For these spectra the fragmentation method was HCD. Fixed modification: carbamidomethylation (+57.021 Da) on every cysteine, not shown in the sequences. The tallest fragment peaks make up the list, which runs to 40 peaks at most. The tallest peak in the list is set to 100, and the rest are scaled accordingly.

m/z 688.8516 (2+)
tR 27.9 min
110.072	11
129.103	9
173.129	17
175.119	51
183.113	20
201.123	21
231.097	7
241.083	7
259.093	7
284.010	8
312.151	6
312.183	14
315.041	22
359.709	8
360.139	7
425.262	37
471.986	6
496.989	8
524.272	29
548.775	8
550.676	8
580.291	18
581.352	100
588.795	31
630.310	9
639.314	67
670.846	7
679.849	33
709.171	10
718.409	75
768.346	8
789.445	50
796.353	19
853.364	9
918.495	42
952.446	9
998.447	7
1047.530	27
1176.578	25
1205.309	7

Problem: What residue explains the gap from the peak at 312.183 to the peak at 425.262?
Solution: The distance between the peaks is 113.079, which fits the residue mass of leucine or isoleucine (L/I), 113.084.

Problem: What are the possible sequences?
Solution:
  VTQ(deam)EEAHGVLHR 0.99

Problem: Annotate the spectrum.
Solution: H immonium (110.072) | a2 (173.129) | y1 (175.119) | b2-H2O (183.113) | b2 (201.123) | int. TQ(deam) (231.097) | int. Q(deam)E-H2O (241.083) | int. Q(deam)E (259.093) | b3-H2O (312.151) | y2 (312.183) | y6++ (359.709) | int. TQ(deam)E (360.139) | y3 (425.262) | y9++ (524.272) | y5 (581.352) | y10++ (588.795) | y11-H2O++ (630.310) | y11++ (639.314) | parent-H2O++ (679.849) | y6 (718.409) | y7 (789.445) | b7 (796.353) | b8 (853.364) | y8 (918.495) | b9 (952.446) | y9 (1047.530) | y10 (1176.578)

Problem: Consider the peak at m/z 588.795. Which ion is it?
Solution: m/z 588.795 corresponds to y10++, i.e. the last 10 residues (QEEAHGVLHR), charge 2+.

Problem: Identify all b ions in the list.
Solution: b2, b7, b8 and b9.

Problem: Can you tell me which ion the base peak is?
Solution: mz=581.352; ion=y5; description=the last 5 residues (GVLHR), charge 1+

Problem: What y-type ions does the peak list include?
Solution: y1, y2, y3, y5, y6, y7, y8, y9, y10 and y11.